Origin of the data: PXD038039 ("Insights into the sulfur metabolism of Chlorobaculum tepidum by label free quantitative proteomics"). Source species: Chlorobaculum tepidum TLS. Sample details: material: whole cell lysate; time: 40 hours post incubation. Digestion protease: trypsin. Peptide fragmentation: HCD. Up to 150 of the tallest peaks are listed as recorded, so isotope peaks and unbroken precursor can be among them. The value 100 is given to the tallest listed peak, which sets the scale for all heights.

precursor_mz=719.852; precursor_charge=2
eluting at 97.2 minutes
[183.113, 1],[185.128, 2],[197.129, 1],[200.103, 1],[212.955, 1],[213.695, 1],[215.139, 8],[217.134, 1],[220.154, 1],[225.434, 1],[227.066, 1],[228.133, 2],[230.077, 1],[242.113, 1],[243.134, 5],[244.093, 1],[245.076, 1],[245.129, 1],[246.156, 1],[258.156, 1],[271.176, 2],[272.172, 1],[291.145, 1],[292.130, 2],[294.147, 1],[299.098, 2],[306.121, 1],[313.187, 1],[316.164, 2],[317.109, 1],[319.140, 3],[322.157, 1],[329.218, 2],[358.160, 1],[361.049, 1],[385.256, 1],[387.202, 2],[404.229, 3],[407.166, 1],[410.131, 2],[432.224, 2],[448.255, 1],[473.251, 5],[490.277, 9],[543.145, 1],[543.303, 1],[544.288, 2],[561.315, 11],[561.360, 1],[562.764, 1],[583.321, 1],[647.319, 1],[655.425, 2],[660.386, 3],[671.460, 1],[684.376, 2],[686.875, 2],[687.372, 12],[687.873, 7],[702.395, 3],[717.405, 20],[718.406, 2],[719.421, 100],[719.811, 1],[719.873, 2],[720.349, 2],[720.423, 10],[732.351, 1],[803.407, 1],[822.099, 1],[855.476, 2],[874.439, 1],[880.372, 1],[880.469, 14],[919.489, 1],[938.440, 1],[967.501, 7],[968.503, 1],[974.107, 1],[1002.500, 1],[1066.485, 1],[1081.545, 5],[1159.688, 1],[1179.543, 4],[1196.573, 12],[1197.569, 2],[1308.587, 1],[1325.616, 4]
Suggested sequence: IEDNSYGVAPFAR
Est. probability: 99%
Modifications: none | Formula: C64H95N17O21 | Calculated monoisotopic mass: 1437.6888 Da | Explained intensity: 40% | Cleavages seen: 10 of 12
Fragment assignments:
| m/z | ion |
|---|---|
| 246.156 | y2 |
| 490.277 | y4 |
| 561.315 | y5 |
| 660.386 | y6 |
| 717.405 | y7 |
| 880.469 | y8 |
| 967.501 | y9 |
| 1081.545 | y10 |
| 1196.573 | y11 |
| 1325.616 | y12 |
| 243.134 | b2 |
| 358.160 | b3 |
| 473.251 | y4-NH3 |
| 544.288 | y5-NH3 |
| 432.224 | y8-NH3²⁺ |
| 1179.543 | y11-NH3 |
| 1308.587 | y12-NH3 |
| 215.139 | a2 |
| 217.134 | internal PF-CO |
| 227.066 | internal ED-H2O |
| 228.133 | internal GVA |
| 230.077 | internal DN |
| 245.076 | internal ED |
| 245.129 | internal PF |
| 299.098 | internal DNS-H2O |
| 316.164 | internal APF |
| 317.109 | internal DNS |
| 387.202 | internal APFA |
| 718.406 | y7 M+1 |
| 968.503 | y9 M+1 |
| 1197.569 | y11 M+1 |